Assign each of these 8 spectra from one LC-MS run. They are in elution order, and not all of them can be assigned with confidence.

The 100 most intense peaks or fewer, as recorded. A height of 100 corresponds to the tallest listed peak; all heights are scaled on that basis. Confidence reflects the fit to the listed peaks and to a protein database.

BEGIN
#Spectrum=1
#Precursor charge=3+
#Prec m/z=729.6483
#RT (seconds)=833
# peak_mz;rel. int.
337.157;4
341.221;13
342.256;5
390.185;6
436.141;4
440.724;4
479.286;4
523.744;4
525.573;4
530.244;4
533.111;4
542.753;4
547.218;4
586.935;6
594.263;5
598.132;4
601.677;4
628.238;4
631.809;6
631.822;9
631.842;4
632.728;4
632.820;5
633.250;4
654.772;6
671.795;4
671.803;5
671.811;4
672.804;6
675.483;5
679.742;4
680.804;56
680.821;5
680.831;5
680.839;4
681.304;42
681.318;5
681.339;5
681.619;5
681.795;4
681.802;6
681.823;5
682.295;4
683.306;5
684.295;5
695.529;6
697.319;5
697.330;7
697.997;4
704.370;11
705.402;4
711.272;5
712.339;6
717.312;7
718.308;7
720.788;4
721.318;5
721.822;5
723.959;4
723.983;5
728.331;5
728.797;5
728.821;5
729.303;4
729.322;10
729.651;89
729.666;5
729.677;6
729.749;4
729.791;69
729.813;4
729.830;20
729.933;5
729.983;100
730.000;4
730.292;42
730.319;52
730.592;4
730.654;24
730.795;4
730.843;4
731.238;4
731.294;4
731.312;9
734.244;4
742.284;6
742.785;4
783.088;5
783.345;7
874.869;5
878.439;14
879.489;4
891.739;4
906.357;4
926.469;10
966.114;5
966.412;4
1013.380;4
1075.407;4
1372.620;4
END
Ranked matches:
#1 GRGPS[+79.9663]PEGSSSTESSPEHPPK (confidence 0.45)
#2 GRGPSPEGSS[+79.9663]STESSPEHPPK (confidence 0.15)
#3 GRGPSPEGS[+79.9663]SSTESSPEHPPK (confidence 0.15)
#4 GRGPSPEGSSS[+79.9663]TESSPEHPPK (confidence 0.10)
Source protein: Serine/arginine repetitive matrix protein 2 (SRRM2, Q9UQ35)
Organism: Homo sapiens
Peak assignments under the best match:
y3+ 341.221
y6+ 704.370
p-NH3+++ 723.983
p+++ 729.651
b15++ 742.284
b15++ isotope 742.785
b18-H3PO4++ 874.869
y8+ 878.439

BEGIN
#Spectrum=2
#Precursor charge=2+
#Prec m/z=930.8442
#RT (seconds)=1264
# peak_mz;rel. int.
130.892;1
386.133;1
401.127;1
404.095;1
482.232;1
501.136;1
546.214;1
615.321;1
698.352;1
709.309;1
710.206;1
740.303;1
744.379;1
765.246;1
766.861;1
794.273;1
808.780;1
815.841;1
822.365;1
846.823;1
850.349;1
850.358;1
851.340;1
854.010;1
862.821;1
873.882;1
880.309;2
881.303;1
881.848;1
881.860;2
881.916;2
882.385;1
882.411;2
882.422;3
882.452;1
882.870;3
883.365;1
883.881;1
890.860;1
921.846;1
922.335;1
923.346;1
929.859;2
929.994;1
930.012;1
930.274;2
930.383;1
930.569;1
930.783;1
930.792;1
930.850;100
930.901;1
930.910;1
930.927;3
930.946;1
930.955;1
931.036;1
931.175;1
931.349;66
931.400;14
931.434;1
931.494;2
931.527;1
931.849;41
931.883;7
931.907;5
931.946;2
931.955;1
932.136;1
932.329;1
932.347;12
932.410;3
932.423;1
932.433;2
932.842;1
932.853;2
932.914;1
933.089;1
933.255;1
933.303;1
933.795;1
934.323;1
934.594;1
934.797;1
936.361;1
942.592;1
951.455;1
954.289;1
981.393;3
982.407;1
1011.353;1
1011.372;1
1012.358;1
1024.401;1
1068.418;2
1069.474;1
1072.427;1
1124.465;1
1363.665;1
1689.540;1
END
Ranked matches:
#1 VQEY[+79.9663]HIMSSC[+57.0215]Y[+79.9663]QR (confidence 0.90)
Mods: phosphorylation on Y4, carbamidomethylation on C10 and phosphorylation on Y11
Source protein: Fanconi anemia group D2 protein (FANCD2, Q9BXW9)
Organism: Homo sapiens
Peak assignments:
y3+ 546.214
y11-NH3++ 808.780
a6+ 822.365
b6+ 850.349
y6+ 880.309
p-H3PO4++ 881.860
p-H2O++ 921.846
p-NH3++ 922.335
p++ 930.850
b7+ 981.393
y7+ 1011.353
b8+ 1068.418

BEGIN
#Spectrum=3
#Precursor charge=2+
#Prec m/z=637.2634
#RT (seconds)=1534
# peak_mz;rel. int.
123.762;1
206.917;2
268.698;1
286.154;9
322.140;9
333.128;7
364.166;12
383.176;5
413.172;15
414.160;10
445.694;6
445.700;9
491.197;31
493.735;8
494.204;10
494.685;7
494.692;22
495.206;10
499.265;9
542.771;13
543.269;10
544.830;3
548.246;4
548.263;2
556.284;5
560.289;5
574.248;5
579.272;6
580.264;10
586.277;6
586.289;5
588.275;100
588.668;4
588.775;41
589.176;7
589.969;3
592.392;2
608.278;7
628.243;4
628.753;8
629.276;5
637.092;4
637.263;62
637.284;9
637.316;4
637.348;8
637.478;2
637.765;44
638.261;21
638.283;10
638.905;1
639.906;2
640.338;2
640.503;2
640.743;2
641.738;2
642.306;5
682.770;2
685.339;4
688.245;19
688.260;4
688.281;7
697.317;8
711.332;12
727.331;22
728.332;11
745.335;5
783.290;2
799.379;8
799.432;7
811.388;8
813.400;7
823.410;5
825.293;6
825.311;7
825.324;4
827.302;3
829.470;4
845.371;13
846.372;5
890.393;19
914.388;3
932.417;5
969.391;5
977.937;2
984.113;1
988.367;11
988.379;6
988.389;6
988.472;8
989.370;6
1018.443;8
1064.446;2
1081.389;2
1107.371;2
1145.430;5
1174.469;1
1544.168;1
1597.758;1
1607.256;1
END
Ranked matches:
#1 VWYHVC[+57.0215]SS[+79.9663]R (confidence 0.65)
#2 VWYHVC[+57.0215]S[+79.9663]SR (confidence 0.30)
Source protein: ATP-dependent RNA helicase DDX1 (DDX1, Q92499)
Organism: Homo sapiens
Peak assignments under the best match:
b2+ 286.154
y6-H3PO4++ 364.166
y7-H3PO4++ 445.700
y4-H3PO4+ 491.197
y7++ 494.692
b4+ 586.277
p-H3PO4++ 588.275
p-H3PO4++ isotope 588.775
y4+ 589.176
p-H2O++ 628.243
p-NH3++ 628.753
p++ 637.263
b5+ 685.339
y5+ 688.245
y6-H3PO4+ 727.331
y6-H3PO4+ isotope 728.332
y6+ 825.311
b6+ 845.371
b6+ isotope 846.372
y7-H3PO4+ 890.393
b7-H2O+ 914.388
b7+ 932.417
y7+ 988.367
b8-H2O+ 1081.389
y8+ 1174.469

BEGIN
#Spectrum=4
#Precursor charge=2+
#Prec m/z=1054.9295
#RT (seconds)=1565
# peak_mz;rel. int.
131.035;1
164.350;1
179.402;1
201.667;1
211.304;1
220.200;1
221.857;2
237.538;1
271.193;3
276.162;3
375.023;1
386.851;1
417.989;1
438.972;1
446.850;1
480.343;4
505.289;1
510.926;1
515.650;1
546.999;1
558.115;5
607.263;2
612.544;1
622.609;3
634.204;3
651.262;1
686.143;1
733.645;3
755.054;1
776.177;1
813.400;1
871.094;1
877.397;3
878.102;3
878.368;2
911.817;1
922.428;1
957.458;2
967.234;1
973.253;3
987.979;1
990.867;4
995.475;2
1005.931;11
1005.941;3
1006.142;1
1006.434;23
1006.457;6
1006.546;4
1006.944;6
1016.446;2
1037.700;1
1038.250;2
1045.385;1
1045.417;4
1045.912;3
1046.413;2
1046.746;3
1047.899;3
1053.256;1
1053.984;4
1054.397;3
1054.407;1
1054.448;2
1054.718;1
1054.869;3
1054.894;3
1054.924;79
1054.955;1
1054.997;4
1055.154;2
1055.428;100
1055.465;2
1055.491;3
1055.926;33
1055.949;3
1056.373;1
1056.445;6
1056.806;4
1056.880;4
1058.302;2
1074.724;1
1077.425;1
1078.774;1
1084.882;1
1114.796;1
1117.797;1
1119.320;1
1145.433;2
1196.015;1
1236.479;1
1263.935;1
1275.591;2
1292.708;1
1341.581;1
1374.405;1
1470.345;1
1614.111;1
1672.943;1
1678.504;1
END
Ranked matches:
#1 LRPIS[+79.9663]DDSES[+79.9663]IEESDTR (confidence 0.60)
#2 LRPISDDS[+79.9663]ES[+79.9663]IEESDTR (confidence 0.15)
#3 LRPIS[+79.9663]DDSESIEES[+79.9663]DTR (confidence 0.15)
Source protein: Centromere protein U (CENPU, Q71F23)
Organism: Homo sapiens
Peak assignments under the best match:
y2+ 276.162
y5+ 607.263
b7+ 877.397
y15-NH3++ 911.817
b9-H3PO4+ 995.475
p-H3PO4++ 1005.941
p++ 1054.924
y9+ 1145.433

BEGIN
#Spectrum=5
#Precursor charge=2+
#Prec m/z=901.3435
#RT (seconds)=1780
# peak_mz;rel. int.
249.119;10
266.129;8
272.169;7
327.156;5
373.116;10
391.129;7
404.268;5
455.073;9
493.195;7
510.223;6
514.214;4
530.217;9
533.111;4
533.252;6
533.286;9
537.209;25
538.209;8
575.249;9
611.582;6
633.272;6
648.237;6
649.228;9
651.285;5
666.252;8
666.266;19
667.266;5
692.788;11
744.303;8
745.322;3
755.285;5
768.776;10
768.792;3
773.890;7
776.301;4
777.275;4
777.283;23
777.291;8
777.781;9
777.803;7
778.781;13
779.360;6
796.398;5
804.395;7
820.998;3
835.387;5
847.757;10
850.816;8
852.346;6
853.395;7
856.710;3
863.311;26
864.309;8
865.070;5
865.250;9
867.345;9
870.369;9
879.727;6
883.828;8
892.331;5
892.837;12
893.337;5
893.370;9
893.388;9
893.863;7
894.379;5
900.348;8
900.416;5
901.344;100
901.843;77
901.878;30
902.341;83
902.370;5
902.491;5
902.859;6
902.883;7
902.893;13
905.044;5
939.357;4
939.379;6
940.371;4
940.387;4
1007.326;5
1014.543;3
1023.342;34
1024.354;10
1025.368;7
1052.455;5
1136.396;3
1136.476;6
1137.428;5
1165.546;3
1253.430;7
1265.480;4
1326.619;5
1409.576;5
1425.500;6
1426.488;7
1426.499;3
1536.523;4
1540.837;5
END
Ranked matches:
#1 TFQC[+57.0215]ELC[+57.0215]SY[+79.9663]TC[+57.0215]PR (confidence 0.99)
Mods: carbamidomethylation on C4, carbamidomethylation on C7, phosphorylation on Y9 and carbamidomethylation on C11
Source protein: Transcriptional repressor CTCF (CTCF, P49711)
Organism: Homo sapiens
Peak assignments:
b2+ 249.119
y2+ 272.169
y4+ 533.252
b4+ 537.209
b4+ isotope 538.209
b5-H2O+ 648.237
b5-NH3+ 649.228
b5+ 666.252
y11-NH3++ 768.776
y11++ 777.283
y11++ isotope 777.781
y12++ 850.816
p-H3PO4++ 852.346
y6+ 863.311
y6+ isotope 864.309
p-H2O++ 892.331
p-NH3++ 892.837
p-NH3++ isotope 893.337
p++ 901.344
p++ isotope 901.843
p++ 2nd isotope 902.341
b7+ 939.379
b7+ isotope 940.387
y7+ 1023.342
y7+ isotope 1024.354
y9+ 1265.480
y10+ 1425.500
y10+ isotope 1426.499
y11-NH3+ 1536.523

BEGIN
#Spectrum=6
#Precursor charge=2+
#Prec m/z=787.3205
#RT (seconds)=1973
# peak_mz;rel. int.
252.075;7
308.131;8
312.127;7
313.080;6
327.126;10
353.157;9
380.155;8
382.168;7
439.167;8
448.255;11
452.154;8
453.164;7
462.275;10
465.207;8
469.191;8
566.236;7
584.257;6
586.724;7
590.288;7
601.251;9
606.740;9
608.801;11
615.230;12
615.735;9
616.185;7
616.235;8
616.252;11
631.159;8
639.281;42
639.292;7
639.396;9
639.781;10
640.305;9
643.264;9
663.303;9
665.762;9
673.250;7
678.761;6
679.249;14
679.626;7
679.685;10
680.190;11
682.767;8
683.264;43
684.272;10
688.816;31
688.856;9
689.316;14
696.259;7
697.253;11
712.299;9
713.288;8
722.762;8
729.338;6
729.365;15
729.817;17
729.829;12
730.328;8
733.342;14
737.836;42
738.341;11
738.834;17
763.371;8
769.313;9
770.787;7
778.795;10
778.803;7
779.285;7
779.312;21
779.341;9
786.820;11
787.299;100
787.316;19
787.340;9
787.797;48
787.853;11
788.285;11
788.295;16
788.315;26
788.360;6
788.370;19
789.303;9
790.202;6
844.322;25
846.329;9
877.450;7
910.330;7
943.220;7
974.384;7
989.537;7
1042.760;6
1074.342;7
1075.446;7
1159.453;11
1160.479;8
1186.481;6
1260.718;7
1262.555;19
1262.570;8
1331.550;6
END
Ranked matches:
#1 QNTAWEFEES[+79.9663]PR (confidence 0.99)
Mods: phosphorylation on S10
Source protein: Trinucleotide repeat-containing gene 6C protein (TNRC6C, Q9HCJ0)
Organism: Homo sapiens
Peak assignments:
b3-NH3+ 327.126
y3+ 439.167
b5-NH3+ 584.257
y9-H2O++ 606.740
y5-H2O+ 679.249
y5+ 697.253
b6-H2O+ 712.299
b6-NH3+ 713.288
p-NH3++ 778.803
p++ 787.316
y6+ 844.322
y8+ 1159.453
y10+ 1331.550

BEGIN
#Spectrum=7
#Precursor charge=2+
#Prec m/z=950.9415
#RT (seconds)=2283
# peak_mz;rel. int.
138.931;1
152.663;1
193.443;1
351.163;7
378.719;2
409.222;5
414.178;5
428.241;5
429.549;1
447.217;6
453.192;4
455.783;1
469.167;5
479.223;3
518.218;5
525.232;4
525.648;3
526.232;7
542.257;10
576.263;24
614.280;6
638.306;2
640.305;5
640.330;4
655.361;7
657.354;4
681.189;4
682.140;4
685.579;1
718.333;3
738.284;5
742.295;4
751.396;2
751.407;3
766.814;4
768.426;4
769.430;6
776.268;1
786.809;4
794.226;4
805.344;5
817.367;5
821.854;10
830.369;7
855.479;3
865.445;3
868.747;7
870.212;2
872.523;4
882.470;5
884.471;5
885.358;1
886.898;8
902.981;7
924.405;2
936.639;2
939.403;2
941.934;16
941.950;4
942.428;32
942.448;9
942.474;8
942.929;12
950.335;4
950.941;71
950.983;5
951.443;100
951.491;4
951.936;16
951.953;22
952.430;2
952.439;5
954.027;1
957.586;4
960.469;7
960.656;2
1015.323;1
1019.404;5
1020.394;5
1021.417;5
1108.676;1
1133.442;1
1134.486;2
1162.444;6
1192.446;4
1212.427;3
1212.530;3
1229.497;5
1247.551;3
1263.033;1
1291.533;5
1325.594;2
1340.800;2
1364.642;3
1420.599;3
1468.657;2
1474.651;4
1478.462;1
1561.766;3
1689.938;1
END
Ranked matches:
#1 QLGQDLLNSY[+79.9663]IENEGK (confidence 0.99)
Mods: phosphorylation on Y10
Source protein: Heat shock 70 kDa protein 4L (HSPA4L, O95757)
Organism: Homo sapiens
Peak assignments:
b4-H2O+ 409.222
y4+ 447.217
b5-NH3+ 525.232
b5+ 542.257
y5+ 576.263
b6-NH3+ 638.306
b7-NH3+ 751.396
b7+ 768.426
y14-NH3++ 821.854
y14++ 830.369
b8-NH3+ 865.445
b8+ 882.470
y15++ 886.898
p-H2O++ 941.934
p-NH3++ 942.428
p-NH3++ isotope 942.929
p++ 950.941
p++ isotope 951.443
p++ 2nd isotope 951.936
p++ 2nd isotope 951.953
p++ 3rd isotope 952.430
p++ 3rd isotope 952.439
y8+ 1019.404
y9+ 1133.442
b10+ 1212.530
y10-NH3+ 1229.497
b11+ 1325.594
y12+ 1474.651

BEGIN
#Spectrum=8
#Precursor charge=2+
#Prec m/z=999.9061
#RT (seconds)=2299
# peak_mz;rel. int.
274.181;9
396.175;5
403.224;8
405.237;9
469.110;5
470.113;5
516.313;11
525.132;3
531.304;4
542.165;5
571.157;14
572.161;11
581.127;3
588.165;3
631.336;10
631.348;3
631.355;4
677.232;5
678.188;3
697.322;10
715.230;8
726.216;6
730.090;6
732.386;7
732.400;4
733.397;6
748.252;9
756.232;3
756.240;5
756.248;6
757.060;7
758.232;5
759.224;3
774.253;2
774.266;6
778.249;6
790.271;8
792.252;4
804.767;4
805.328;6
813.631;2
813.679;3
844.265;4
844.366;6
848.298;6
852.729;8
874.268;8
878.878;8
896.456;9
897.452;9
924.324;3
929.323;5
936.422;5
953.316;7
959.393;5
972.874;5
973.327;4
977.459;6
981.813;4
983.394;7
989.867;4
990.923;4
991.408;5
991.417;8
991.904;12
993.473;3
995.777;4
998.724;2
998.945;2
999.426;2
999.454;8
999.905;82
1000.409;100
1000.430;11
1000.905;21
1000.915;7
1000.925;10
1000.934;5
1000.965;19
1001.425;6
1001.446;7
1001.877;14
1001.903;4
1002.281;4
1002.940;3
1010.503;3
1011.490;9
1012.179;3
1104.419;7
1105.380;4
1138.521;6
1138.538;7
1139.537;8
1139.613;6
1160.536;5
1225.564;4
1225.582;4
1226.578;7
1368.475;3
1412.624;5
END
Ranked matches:
#1 ENY[+79.9663]TWSQDYTDLEVR (confidence 0.98)
Mods: phosphorylation on Y3
Source protein: NudC domain-containing protein 3 (NUDCD3, Q8IVD9)
Organism: Homo sapiens
Peak assignments:
y2+ 274.181
y3+ 403.224
b3-H2O+ 469.110
y4+ 516.313
b4+ 588.165
y5+ 631.336
y11-H2O++ 697.322
y6+ 732.386
b5-H2O+ 756.240
b5+ 774.253
b6-NH3+ 844.265
p-NH3++ 991.408
p++ 999.905
p++ isotope 1000.409
p++ 2nd isotope 1000.905
p++ 2nd isotope 1000.915
y9+ 1138.538
y9+ isotope 1139.537
y10+ 1225.564
b10+ 1368.475

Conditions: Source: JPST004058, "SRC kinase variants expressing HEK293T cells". Organism(s): Homo sapiens. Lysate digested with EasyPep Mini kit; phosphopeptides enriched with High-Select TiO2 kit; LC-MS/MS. Sample details: strain: HEK293T; material: cell lysate; extract: TiO2 phosphopeptide enrichment. The proteins underwent trypsin digestion.